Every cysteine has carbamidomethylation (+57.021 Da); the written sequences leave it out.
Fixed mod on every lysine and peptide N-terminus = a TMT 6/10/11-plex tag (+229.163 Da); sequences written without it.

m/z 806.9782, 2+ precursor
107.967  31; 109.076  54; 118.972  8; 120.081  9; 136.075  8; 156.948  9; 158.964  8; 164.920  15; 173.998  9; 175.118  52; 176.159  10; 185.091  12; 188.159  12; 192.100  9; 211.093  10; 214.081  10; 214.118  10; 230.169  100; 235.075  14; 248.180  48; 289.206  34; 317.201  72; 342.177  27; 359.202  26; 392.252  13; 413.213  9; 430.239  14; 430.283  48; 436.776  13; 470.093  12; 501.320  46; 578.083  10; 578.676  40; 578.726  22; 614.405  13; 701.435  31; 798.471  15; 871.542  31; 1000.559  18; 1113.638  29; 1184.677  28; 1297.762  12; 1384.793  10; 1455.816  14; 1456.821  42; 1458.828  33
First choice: SLALSVAVNVAPSR
Estimated confidence: 99%
Not ruled out: none in contention
Elemental formula: C68[13C]4H126N19[15N]O21
Error: -5.7 ppm
Intensity explained: 47%
From protein: Stalled ribosome sensor GCN1 (Gcn1, E9PVA8)
Residues: 2486-2499
Taxon: Mus musculus
Measured neutral mass: 1611.942 Da
Order not shown by the fragments: V6-A7, V8-V10, P12-S13
Assigned peaks: cleaved tag (230.169), b1 (317.201), y1 (175.118), b2 (430.283), b3 (501.320), a1 (289.206), b5 (701.435), b7 (871.542), y3-NH3 (342.177), y3 (359.202), precursor-NH3(2+) (798.471), y4 (430.239), b4 (614.405), y4-NH3 (413.213)

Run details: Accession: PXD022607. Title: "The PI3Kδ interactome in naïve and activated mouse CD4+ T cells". The sample derives from Mus musculus. Conditions of this sample: material: CD4+ T cell blasts; extract: streptavidin affinity purification; mixed: p110δ-AviTag vs control pull-down, unstimulated vs TCR-stimulated. Proteins were cut into peptides with trypsin. Run on Q Exactive Plus, fragmented with HCD.